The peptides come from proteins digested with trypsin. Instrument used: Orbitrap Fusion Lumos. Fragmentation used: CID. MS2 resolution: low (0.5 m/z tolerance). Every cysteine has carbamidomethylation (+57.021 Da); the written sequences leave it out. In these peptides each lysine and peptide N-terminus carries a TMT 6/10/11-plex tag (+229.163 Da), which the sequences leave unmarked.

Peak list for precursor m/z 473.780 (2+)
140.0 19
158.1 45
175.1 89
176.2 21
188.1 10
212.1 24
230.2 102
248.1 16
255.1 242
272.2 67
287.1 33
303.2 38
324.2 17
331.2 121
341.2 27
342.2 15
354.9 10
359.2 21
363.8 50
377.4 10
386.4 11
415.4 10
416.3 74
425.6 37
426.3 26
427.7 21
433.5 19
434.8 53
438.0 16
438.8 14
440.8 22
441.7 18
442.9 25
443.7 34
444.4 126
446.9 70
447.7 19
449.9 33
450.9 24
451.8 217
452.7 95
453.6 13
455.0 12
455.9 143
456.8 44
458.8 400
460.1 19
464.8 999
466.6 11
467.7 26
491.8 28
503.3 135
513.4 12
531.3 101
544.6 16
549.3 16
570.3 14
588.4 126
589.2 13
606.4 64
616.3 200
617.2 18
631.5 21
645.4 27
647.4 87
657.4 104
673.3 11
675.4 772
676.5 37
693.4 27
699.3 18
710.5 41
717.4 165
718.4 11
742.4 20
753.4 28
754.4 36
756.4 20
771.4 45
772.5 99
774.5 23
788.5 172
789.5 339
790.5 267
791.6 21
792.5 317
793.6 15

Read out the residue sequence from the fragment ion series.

For precursor m/z 473.780 and charge 2+: neutral mass 945.545 Da.

From the C-terminus, the y series, with water plus one proton (19.018) as its origin:
y1 175.1: +156.1 = R
y2 272.2: +97.1 = P
y3 359.2: +87.0 = S
y5 503.3: +144.1 = a mass that would fit G + S
y6 616.3: +113.0 = L/I
Delta mass, final y ion to intact peptide (MH+): 330.3 = T with the terminal +229.16

b ladder, starting at 1.007 for a proton, read from the N-terminus:
b1 331.2: +330.2 = T with the terminal +229.16
b2 444.4: +113.2 = L/I
b3 531.3: +86.9 = S
b4 588.4: +57.1 = G
b5 675.4: +87.0 = S
b6 772.5: +97.1 = P
From the final b ion to the full peptide (MH+, water subtracted): 156.0 = R

The peptide matched here is TLSGSPR; its mass is calculated as 945.545 Da. Note that the steps do not separate L from I.

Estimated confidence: 99%
Annotation: 158.1 [y1-NH3] | 175.1 [y1] | 255.1 [y2-NH3] | 272.2 [y2] | 303.2 [a1] | 331.2 [b1] | 341.2 [y3-H2O] | 359.2 [y3] | 426.3 [b2-H2O] | 444.4 [b2] | 464.8 [precursor-H2O++] | 503.3 [y5] | 531.3 [b3] | 588.4 [b4] | 589.2 [b4 M+1] | 616.3 [y6] | 617.2 [y6 M+1] | 647.4 [a5] | 657.4 [b5-H2O] | 675.4 [b5] | 676.5 [b5 M+1] | 754.4 [b6-H2O] | 772.5 [b6]